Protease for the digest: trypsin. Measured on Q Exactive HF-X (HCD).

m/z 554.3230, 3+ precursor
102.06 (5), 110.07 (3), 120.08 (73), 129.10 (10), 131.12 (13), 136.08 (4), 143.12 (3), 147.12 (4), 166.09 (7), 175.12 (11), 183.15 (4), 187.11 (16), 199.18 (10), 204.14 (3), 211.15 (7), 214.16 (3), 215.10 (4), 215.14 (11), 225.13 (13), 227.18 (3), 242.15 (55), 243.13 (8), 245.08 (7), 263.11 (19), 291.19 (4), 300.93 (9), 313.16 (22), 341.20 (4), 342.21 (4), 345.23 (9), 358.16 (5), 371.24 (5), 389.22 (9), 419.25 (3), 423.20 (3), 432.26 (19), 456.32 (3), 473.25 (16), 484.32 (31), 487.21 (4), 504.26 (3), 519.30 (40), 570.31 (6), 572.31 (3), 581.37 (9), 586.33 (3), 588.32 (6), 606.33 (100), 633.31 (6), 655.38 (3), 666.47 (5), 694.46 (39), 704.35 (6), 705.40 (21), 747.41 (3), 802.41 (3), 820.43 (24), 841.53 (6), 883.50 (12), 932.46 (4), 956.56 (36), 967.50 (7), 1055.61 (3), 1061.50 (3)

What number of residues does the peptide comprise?
Number of residues: 15.

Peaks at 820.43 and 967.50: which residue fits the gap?
It works out to 147.07, which fits phenylalanine (F) (residue mass 147.07).

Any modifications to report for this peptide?
None.

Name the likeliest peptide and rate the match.
KLELPLFDVSSSGIR, firm, 99%

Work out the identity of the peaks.
| m/z | ion |
|---|---|
| 102.06 | imm. E |
| 120.08 | imm. F |
| 175.12 | y1 |
| 183.15 | LP-CO internal |
| 187.11 | VS internal |
| 211.15 | LP internal |
| 215.10 | DV internal |
| 263.11 | FD internal |
| 291.19 | b5(2+) |
| 345.23 | y3 |
| 371.24 | b3 |
| 432.26 | y4 |
| 456.32 | a4 |
| 473.25 | PLFD internal |
| 484.32 | b4 |
| 519.30 | y5 |
| 572.31 | PLFDV internal |
| 581.37 | b5 |
| 588.32 | y6-H2O |
| 606.33 | y6 |
| 666.47 | a6 |
| 694.46 | b6 |
| 705.40 | y7 |
| 802.41 | y8-H2O |
| 820.43 | y8 |
| 841.53 | b7 |
| 956.56 | b8 |
| 967.50 | y9 |

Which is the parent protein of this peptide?
Probable nicotinate-nucleotide adenylyltransferase (nadD, A0A1D2LBH4, Brochothrix thermosphacta), residues 147 to 161.